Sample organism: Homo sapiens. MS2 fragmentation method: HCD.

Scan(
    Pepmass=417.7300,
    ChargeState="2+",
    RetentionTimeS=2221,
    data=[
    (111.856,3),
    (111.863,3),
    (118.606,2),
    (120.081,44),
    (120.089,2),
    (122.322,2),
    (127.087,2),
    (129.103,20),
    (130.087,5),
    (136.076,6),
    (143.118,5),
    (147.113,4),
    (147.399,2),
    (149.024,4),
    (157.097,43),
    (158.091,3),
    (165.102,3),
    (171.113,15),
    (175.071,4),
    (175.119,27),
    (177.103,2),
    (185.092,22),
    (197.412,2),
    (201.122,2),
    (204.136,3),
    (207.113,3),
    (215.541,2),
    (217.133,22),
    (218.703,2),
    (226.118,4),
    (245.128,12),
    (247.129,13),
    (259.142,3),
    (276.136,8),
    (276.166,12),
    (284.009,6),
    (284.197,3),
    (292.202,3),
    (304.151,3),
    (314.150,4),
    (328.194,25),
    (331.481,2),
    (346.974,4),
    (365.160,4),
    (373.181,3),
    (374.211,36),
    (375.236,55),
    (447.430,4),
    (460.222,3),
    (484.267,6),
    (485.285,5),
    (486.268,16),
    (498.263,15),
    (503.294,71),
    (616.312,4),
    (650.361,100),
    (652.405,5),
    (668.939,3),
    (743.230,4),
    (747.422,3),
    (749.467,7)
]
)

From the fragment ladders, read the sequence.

The precursor ion (m/z 417.7300, charge 2+) has a neutral mass of 833.445 Da.

y series, C-terminal end first, starting from the mass of water plus a proton (19.018):
y1 175.119: +156.101 = R
y2 276.166: +101.047 = T
y3 375.236: +99.070 = V
y4 503.294: +128.058 = Q
y5 650.361: +147.067 = F
y6 747.422: +97.061 = P
The gap from the last y ion to the whole peptide (MH+) is 87.03, which corresponds to S

Here is the b series, read from the N-terminus and starting from a proton (1.007):
b2 185.092: +184.085 = a gap that could be P + S
b4 460.222: +275.130 = a gap that could be F + Q, or K + M(+15.99)
Gap from the last b ion to MH+ - H2O: 356.22 = a gap, not read here

The spectrum matches SPFQVTR, whose calculated mass is 833.440 Da.

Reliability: good, 90%
Fragment matches: imm F = 120.08 | a2 = 157.10 | y1-17 = 158.09 | y1 = 175.12 | b2 = 185.09 | internal-VT = 201.12 | internal-PF-28 = 217.13 | internal-PF = 245.13 | y2-17 = 259.14 | internal-FQ = 276.14 | y2 = 276.17 | b3-18 = 314.15 | y6^2 = 374.21 | y3 = 375.24 | b4 = 460.22 | y4-18 = 485.29 | y4-17 = 486.27 | y4 = 503.29 | y5 = 650.36 | y6 = 747.42